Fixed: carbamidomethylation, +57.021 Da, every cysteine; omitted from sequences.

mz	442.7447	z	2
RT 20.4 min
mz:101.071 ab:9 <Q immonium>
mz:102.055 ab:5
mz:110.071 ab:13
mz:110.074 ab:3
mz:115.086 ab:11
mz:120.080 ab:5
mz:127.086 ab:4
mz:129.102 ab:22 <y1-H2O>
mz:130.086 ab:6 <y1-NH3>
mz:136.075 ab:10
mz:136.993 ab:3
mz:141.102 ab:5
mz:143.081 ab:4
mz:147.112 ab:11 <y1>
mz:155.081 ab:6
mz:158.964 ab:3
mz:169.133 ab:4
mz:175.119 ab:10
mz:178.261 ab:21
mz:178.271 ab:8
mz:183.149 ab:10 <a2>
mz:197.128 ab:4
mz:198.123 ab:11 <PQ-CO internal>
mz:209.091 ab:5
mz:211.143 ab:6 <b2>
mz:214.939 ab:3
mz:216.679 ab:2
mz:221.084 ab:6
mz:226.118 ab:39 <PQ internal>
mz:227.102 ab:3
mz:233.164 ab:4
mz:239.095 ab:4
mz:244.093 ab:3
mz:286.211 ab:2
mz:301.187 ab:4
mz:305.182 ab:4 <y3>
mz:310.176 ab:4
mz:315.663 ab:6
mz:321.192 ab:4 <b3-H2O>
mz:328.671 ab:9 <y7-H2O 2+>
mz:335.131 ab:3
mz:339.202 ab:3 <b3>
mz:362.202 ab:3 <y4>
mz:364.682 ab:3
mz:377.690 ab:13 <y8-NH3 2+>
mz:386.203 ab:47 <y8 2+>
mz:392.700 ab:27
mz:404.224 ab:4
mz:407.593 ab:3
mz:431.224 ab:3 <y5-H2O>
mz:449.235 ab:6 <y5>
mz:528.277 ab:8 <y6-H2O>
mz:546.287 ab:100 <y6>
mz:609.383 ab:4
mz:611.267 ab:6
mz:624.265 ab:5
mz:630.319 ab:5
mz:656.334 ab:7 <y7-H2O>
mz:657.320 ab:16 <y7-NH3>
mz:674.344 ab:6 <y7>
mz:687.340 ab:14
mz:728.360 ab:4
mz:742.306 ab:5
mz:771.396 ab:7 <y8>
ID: LPQPSGTGK
Estimated probability: 0.99
Monoisotopic mass: 883.4763 Da; Precursor mass error: -1.7 ppm; Backbone bonds with an ion: 7 of 8; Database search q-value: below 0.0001; Protein match: Zinc finger C2HC domain-containing protein 1A (ZC2HC1A, A0A096MW25); Precursor neutral mass: 883.475 Da; Stretches of unproven order: T7-G8

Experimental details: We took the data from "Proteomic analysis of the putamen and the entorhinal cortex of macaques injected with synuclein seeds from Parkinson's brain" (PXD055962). Sample details: organism: Papio (baboon). The sample was digested using trypsin. These are HCD spectra acquired on Orbitrap Fusion Lumos.